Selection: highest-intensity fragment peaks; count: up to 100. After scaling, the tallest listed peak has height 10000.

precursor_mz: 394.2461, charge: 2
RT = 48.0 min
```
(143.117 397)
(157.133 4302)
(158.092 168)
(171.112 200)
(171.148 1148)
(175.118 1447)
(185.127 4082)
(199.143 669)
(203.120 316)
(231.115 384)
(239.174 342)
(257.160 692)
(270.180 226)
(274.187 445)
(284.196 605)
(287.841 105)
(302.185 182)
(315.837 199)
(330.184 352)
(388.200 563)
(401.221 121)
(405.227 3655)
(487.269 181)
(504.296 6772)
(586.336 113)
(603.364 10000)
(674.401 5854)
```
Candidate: LAVVMVR - 99%
Modifications: none
Molecular formula: C35H66N10O8S
Backbone bonds with an ion: 6 of 6
Measured neutral mass: 786.478 Da
Order taken from the database: none
Labelled peaks:
143.117 int AV-CO
157.133 a(2)
158.092 y(1)-NH3
171.112 int AV
171.148 int VV-CO
175.118 y(1)
185.127 b(2)
199.143 int VV
203.120 int VM-CO
231.115 int VM
257.160 y(2)-NH3
270.180 int AVV
274.187 y(2)
284.196 b(3)
302.185 y(5)^2
330.184 int VVM
388.200 y(3)-NH3
401.221 int AVVM
405.227 y(3)
487.269 y(4)-NH3
504.296 y(4)
586.336 y(5)-NH3
603.364 y(5)
674.401 y(6)

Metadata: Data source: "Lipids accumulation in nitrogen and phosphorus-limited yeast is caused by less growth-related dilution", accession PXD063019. Organisms in this study: Yarrowia lipolytica and Rhodotorula toruloides. Sample conditions: strain: IFO0880; material: cells; method: label-free data-dependent acquisition, Orbitrap Fusion Lumos. The protease here was trypsin. Fragment ions were generated by HCD.